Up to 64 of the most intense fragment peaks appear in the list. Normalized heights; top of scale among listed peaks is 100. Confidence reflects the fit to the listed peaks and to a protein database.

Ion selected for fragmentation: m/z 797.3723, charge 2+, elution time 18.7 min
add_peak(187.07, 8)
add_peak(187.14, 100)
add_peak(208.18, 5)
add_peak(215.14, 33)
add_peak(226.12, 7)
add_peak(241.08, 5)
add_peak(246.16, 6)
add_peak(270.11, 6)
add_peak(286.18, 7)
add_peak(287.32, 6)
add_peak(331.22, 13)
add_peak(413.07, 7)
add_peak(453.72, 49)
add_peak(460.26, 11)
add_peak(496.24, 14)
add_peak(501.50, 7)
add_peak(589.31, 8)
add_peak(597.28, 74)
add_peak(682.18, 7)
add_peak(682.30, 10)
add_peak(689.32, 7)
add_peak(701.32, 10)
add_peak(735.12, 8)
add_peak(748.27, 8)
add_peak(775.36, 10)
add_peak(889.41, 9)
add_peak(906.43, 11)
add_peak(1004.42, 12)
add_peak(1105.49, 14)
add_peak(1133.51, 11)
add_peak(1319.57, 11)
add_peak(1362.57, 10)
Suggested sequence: TLADATDSTEEERR (0.99)
PTMs: none
Chemical formula: C62H104N20O29
Cleavages seen: 8 of 13
Protein: Kinesin (LMXM_21_1040, E9AV88)
Precursor neutral mass: 1592.730 Da
Order not shown by the fragments: T1-L2, A5-D7, T9-E10
Peak labels: internal-AD 187.07 | a2 187.14 | b2 215.14 | b3 286.18 | y2 331.22 | y7++ 453.72 | y3 460.26 | y4 589.31 | y10++ 597.28 | y5-NH3 701.32 | b8 775.36 | y7-NH3 889.41 | y7 906.43 | y8-NH3 1004.42 | y9-NH3 1105.49 | y12-NH3 1362.57

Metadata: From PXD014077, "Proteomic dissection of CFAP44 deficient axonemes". Sample: Leishmania mexicana MHOM/GT/2001/U1103. Enzyme used for proteolysis: trypsin. Mass spectrometer Q Exactive, fragmentation HCD.